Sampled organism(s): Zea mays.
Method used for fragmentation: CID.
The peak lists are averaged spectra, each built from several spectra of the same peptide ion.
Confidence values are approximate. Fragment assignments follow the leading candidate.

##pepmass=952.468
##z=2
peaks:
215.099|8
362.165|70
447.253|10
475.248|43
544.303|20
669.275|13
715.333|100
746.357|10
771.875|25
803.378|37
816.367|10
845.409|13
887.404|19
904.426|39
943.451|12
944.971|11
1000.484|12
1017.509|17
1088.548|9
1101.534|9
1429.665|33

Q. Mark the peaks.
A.
y5+	447.253
y6+	544.303
y8+	746.357
y9+	803.378
y10+	904.426
y11+	1017.509
y12+	1088.548
y15+	1429.665
y15++	715.333
y16++	771.875
y17++	845.409
b2+	215.099
b3+	362.165
b4+	475.248
b7+	816.367
b8+	887.404
b9+	1000.484
b10+	1101.534
p-H2O++	943.451

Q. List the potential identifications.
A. {"DVFLPEDALTGSDPSAAAK": 0.99}

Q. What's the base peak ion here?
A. m/z 715.333, ion y15++, the last 15 residues (PEDALTGSDPSAAAK), charge 2+.

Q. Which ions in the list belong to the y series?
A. y5, y6, y8, y9, y10, y11, y12, y15, y16 and y17.

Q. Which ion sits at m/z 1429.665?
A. Assignment for m/z 1429.665: y15+, i.e. the last 15 residues (PEDALTGSDPSAAAK), charge 1+.

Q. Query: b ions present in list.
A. b2, b3, b4, b7, b8, b9 and b10.